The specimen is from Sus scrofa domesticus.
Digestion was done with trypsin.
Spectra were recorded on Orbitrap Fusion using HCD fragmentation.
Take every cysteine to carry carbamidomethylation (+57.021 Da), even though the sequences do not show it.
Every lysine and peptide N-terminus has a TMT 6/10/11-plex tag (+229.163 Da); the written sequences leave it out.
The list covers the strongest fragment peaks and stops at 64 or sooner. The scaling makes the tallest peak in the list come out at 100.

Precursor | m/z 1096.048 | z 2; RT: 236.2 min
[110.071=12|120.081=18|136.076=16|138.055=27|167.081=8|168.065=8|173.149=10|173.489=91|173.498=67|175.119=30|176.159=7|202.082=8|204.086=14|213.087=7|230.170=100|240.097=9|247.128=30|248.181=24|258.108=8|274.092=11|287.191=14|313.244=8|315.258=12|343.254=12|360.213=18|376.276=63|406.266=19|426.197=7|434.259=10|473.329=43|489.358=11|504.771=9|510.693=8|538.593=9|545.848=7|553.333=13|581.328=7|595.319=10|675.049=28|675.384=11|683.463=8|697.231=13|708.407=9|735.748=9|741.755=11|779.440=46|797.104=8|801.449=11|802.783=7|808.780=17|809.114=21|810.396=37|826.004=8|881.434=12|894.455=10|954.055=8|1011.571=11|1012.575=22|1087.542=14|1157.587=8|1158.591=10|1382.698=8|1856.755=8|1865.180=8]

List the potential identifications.
1. GFFNDATDVTDALGYVTR 0.99

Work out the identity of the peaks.
120.081 Imm-F, 136.076 Imm-Y, 175.119 y1, 230.170 intact tag, 287.191 b1, 406.266 a2, 434.259 b2, 553.333 a3, 581.328 b3, 595.319 y5, 708.407 y6, 779.440 y7, 810.396 b5, 881.434 b6, 1087.542 prec-NH3^2+

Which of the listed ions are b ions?
b1, b2, b3, b5 and b6.

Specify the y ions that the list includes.
y1, y5, y6 and y7.

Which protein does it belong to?
Collagen alpha-1(VI) chain (A0A480QX91), residues 1029 to 1046; it is shared, with other genes numbering 6.